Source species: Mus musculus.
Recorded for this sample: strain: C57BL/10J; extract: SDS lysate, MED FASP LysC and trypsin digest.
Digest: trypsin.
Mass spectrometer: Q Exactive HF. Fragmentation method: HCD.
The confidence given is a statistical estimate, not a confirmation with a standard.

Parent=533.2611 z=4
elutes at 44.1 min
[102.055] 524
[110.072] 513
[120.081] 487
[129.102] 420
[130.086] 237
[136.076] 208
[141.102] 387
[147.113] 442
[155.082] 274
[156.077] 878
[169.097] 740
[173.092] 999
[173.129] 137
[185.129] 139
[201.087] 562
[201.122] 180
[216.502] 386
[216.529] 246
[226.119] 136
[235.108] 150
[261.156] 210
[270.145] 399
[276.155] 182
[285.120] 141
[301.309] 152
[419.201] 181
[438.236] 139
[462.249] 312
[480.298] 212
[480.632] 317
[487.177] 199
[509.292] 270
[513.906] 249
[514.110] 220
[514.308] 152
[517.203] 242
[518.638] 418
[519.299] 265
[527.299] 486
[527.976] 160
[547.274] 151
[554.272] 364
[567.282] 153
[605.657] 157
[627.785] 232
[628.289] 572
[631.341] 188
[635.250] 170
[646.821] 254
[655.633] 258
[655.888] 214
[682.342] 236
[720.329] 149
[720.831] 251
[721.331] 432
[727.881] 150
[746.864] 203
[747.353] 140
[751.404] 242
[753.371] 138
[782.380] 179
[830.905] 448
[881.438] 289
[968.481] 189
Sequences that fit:
1) AEPATPAEAAQSDRHSLLEH 99%
Modifications: none
Theoretical neutral mass: 2129.0138 Da
Mass error: +0.7 ppm
Matched intensity: 34%
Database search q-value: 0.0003
From protein: Myb-binding protein 1A (Mybbp1a, Q7TPV4)
Species: Mus musculus
Peptide ends: one end was not made by the enzyme
Order not fixed by the main ion series: A1-E2, P3-A4, A10-Q11, S12-L18
Peak assignments: 156.077 y1+, 285.120 y2+, 547.274 y9++, 646.821 y11++, 682.342 y12++, 746.864 y13++, 782.380 y14++, 830.905 y15++, 554.272 y15+++, 881.438 y16++, 201.087 b2+, 567.282 b6+, 173.092 a2+, 270.145 a3+, 438.236 PATPA internal, 102.055 Imm-E, 110.072 Imm-H